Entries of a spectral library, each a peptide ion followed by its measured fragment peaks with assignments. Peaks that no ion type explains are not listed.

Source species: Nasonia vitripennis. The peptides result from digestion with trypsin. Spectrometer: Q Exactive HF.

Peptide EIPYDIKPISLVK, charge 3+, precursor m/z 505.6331
129.102 100 y1-H2O
130.087 23 y1-NH3
136.076 36 imm Y
147.113 38 y1
215.139 83 a2
225.123 6 b2-H2O
243.133 12 b2
246.182 11 y2
328.720 11 y6²⁺
376.150 56 PYD internal
424.921 16 y11³⁺
446.298 7 y4
449.310 6 y8²⁺
588.356 17 y10²⁺
636.886 42 y11²⁺
656.434 52 y6
784.532 11 y7
897.606 5 y8
1012.642 13 y9
Certainty: 0.99

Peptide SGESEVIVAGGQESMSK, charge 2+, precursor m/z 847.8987
129.102 43 y1-H2O
130.086 5 y1-NH3
147.112 16 y1
187.071 6 GE internal
217.081 17 ES internal
228.134 5 VAG internal
234.144 8 y2
256.092 4 b3-H2O
274.102 23 b3
298.138 6 SEV-H2O internal
316.148 14 SEV internal
343.125 6 b4-H2O
361.135 6 b4
452.218 13 y4
472.165 31 b5-H2O
490.178 25 b5
571.232 25 b6-H2O
581.251 7 y5
589.243 44 b6
684.316 13 b7-H2O
702.325 15 b7
766.336 20 y7
801.396 5 b8
823.359 84 y8
872.423 4 b9
894.399 90 y9
993.461 100 y10
1106.545 84 y11
1205.623 33 y12
1334.657 5 y13
Certainty: 0.99

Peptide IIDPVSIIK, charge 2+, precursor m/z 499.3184
70.066 8 imm P
72.081 9 imm V
84.081 14 imm K-NH3
86.097 100 imm L/I
129.102 11 y1-H2O
130.086 3 y1-NH3
147.112 5 y1
169.133 1 PV-CO internal
173.128 2 SI-CO internal
197.129 1 PV internal
199.180 41 a2
201.123 2 SI internal
227.175 10 b2
229.118 2 ID internal
260.195 3 y2
312.157 1 DPV internal
328.720 2 y6²⁺
342.201 3 b3
373.282 1 y3
397.242 2 PVSI internal
399.186 2 DPVS internal
460.314 3 y4
510.331 1 PVSII internal
559.382 1 y5
607.350 1 b6-H2O
625.355 2 b6
656.433 18 y6
771.459 17 y7
884.545 3 y8
Certainty: 0.99